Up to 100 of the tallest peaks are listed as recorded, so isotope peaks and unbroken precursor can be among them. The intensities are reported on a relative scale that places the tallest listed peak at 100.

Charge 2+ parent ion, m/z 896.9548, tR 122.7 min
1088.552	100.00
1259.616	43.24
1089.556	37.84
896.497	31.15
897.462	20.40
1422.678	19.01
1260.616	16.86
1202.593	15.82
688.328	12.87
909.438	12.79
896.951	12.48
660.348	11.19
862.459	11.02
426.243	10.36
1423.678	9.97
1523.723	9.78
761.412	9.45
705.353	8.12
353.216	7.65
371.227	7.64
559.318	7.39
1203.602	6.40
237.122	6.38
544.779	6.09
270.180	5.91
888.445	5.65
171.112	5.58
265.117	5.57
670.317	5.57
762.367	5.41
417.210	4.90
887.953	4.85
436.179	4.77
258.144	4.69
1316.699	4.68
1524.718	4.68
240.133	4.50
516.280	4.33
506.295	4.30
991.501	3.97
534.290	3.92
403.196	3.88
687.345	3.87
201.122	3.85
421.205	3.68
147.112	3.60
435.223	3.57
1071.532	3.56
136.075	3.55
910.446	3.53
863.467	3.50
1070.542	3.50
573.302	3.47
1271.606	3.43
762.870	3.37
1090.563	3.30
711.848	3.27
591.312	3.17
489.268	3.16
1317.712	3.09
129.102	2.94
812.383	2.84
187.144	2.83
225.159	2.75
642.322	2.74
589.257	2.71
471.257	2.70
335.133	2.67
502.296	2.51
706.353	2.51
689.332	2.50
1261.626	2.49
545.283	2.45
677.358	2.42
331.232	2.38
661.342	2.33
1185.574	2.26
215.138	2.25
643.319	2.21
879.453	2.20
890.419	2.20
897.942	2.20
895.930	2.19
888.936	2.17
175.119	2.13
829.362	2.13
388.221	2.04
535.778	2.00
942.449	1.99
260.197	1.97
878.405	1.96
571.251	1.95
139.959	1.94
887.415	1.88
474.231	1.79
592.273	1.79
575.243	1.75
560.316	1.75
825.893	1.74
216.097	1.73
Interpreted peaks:
129.102 → y1-H2O
136.075 → imm. Y
147.112 → y1
171.112 → b2
201.122 → int VT
216.097 → int TGG
237.122 → int TY-CO
240.133 → int GVT-H2O
258.144 → int GVT
260.197 → y2
265.117 → int TY
270.180 → b3
331.232 → y3
335.133 → int YGN
353.216 → b4-H2O
371.227 → b4
421.205 → int GVTY
436.179 → int TYGN
502.296 → y5
506.295 → a5
516.280 → b5-H2O
534.290 → b5
535.778 → y11-H2O(2+)
544.779 → y11(2+)
545.283 → y11(2+) isotope
559.318 → y6
573.302 → b6-H2O
591.312 → b6
677.358 → a7
687.345 → b7-H2O
688.328 → b7-NH3
689.332 → b7-NH3 isotope
705.353 → b7
706.353 → b7 isotope
711.848 → y14(2+)
761.412 → y8
762.367 → y15(2+)
762.870 → y15(2+) isotope
862.459 → y9
863.467 → y9 isotope
887.953 → prec-H2O(2+)
896.951 → prec(2+)
991.501 → y10
1070.542 → y11-H2O
1071.532 → y11-NH3
1088.552 → y11
1089.556 → y11 isotope
1090.563 → y11 2nd isotope
1185.574 → y12-NH3
1202.593 → y12
1203.602 → y12 isotope
1259.616 → y13
1260.616 → y13 isotope
1261.626 → y13 2nd isotope
1422.678 → y14
1423.678 → y14 isotope
1523.723 → y15
1524.718 → y15 isotope
Possible identities:
* IGVTYGNPETTTGGNALK - very strong, 99%
Modified residues: none
Elemental formula: C77H125N21O28
Calculated mass: 1791.9003 Da
Precursor error: -2.9 ppm
Share of listed intensity explained: 72%
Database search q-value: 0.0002
Measured neutral mass: 1791.895 Da

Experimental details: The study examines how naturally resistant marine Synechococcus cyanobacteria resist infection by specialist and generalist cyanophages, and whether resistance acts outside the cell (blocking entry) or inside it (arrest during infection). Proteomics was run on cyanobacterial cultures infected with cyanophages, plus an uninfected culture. Experimental condition: organism: Synechococcus; treatment: cyanophage infection. Protease used: trypsin. Instrument: Q Exactive, HCD.